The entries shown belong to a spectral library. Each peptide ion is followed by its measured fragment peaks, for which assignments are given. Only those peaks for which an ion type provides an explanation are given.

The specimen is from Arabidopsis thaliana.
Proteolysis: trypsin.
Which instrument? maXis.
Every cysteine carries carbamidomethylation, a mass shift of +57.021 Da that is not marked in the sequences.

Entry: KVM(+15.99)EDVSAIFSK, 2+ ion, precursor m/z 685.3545
(234.145 41) = y2
(258.144 24) = int(VSA)
(311.206 17) = b3-CH4SO
(381.213 100) = y3
(403.194 17) = b7++
(430.193 19) = b8-NH3++
(494.293 40) = y4
(495.253 14) = b9++
(565.336 35) = y5
(601.274 14) = b5-H2O
(619.279 25) = b5
(653.357 69) = precursor-CH4SO++
(676.345 17) = precursor-H2O++
(718.354 22) = b6
(751.436 39) = y7
(866.468 22) = y8
(876.412 87) = b8
(925.495 22) = b9-CH4SO
(961.504 25) = a9
(989.498 65) = b9
(995.516 31) = y9
(1078.539 34) = y10-CH4SO
(1142.547 64) = y10
(1241.603 27) = y11
Match probability: 99%

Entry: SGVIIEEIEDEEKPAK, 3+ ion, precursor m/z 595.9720
(226.119 8) = b3-H2O
(315.202 24) = y3
(354.163 9) = int(IEE-H2O)
(372.176 21) = int(IEE)
(443.299 16) = y4
(501.217 9) = int(EEIE)
(529.772 17) = y9++
(572.337 17) = y5
(590.289 36) = precursor-NH3+++
(599.347 24) = b6
(649.812 9) = y11-H2O++
(658.816 22) = y11++
(701.378 19) = y6
(715.355 100) = y12++
(771.895 28) = y13++
(798.410 8) = y7-H2O
(816.409 23) = y7
(927.438 11) = y8-H2O
(945.454 39) = y8
(1058.536 28) = y9
(1187.576 17) = y10
(1298.620 8) = y11-H2O
(1316.617 29) = y11
Match probability: 90%

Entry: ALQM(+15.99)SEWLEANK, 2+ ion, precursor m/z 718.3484
(261.154 29) = y2
(313.187 44) = b3
(314.170 13) = int(LEA)
(315.166 10) = y3-NH3
(332.193 47) = y3
(429.216 19) = int(EWL)
(443.221 24) = y4-H2O
(460.221 44) = b4
(461.236 75) = y4
(529.238 19) = b5-H2O
(574.321 46) = y5
(617.276 33) = y10-H2O++
(626.291 19) = y10++
(658.288 14) = b6-H2O
(686.347 16) = precursor-CH4SO++
(709.822 19) = precursor-NH3++
(743.380 11) = y6-NH3
(760.398 77) = y6
(862.371 22) = b7
(889.438 48) = y7
(976.472 100) = y8
(1059.510 43) = y9-CH4SO
(1105.486 14) = y9-H2O
(1123.510 39) = y9
(1233.546 29) = y10-H2O
(1251.575 29) = y10
Match probability: 99%